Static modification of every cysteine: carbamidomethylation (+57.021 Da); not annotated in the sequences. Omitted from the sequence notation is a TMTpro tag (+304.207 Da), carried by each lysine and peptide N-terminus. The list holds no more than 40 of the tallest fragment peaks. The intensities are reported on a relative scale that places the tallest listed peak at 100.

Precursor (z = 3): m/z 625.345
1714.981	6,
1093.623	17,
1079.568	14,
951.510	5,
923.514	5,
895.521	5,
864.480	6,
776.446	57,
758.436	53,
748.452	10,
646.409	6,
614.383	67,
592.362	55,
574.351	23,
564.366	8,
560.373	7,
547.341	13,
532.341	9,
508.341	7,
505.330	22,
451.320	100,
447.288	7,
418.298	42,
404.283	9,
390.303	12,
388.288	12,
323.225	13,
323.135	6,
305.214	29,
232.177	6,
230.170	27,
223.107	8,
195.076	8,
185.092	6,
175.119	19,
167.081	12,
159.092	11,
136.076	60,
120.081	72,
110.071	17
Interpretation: ISSPSFSSYYK
Posterior probability: 0.99
Modified residues: only the fixed ones; Calculated mass: 1873.0119 Da; Cleavages seen: 8 of 10; Source protein: DnaJ homolog subfamily C member 15 (Dnajc15, Q78YY6); Protein positions: 73-83; Protein's organism: Mus musculus; Precursor neutral mass: 1873.013 Da; Order not fixed by the main ion series: P4-S5, S8-Y9
Interpreted peaks:
imm F 120.081
imm Y 136.076
internal SP-H2O 167.081
internal SP 185.092
whole tag 305.214
a(1) 390.303
b(1) 418.298
y(1) 451.320
b(2) 505.330
a(3) 564.366
b(3)-H2O 574.351
b(3) 592.362
y(2) 614.383
a(5) 748.452
b(5)-H2O 758.436
b(5) 776.446
y(4) 864.480
a(6) 895.521
b(6) 923.514
y(5) 951.510
b(8)-H2O 1079.568

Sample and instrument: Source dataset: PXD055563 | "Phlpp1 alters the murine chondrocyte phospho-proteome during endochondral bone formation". The sample is from Mus musculus. Experimental condition: material: chondrocytes; extract: total protein (unenriched); fraction: 04. Protease used: trypsin. Instrument | Orbitrap Fusion Lumos.